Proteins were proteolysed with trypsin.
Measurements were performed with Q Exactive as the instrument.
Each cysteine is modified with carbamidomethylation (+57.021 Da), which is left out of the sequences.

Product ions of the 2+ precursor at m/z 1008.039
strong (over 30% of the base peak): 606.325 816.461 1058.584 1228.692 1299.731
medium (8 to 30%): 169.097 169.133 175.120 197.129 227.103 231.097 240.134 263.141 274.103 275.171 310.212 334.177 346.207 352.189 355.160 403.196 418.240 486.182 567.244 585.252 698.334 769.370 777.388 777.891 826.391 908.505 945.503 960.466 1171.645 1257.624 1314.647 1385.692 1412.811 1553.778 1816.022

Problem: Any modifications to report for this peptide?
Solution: No, none to report.

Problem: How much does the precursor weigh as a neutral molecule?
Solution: Take the m/z, subtract 1.00728, multiply what remains by 2, and you get 2014.063 Da.

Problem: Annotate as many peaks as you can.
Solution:
| m/z | ion |
|---|---|
| 227.103 | EP internal |
| 231.097 | b2 |
| 274.103 | DGT internal |
| 275.171 | y3 |
| 346.207 | y4 |
| 403.196 | PYAA internal |
| 486.182 | b5-18 |
| 585.252 | b6-18 |
| 606.325 | y6 |
| 698.334 | b7-18 |
| 769.370 | b8-18 |
| 816.461 | y8 |
| 826.391 | b9-18 |
| 945.503 | y9 |
| 1058.584 | y10 |
| 1228.692 | y12 |
| 1299.731 | y13 |
| 1412.811 | y14 |

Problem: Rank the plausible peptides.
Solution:
#1 TEDGTVLAGIIEPIPYAAGK, 99%
Further peaks fit a co-eluting peptide: FSPEPAAGPSLSIMSFGYR, charge 2, m/z 1007.49; its peaks: y1 175.120, y8 960.466, y11 1257.624, y12 1314.647, y13 1385.692, y15 1553.778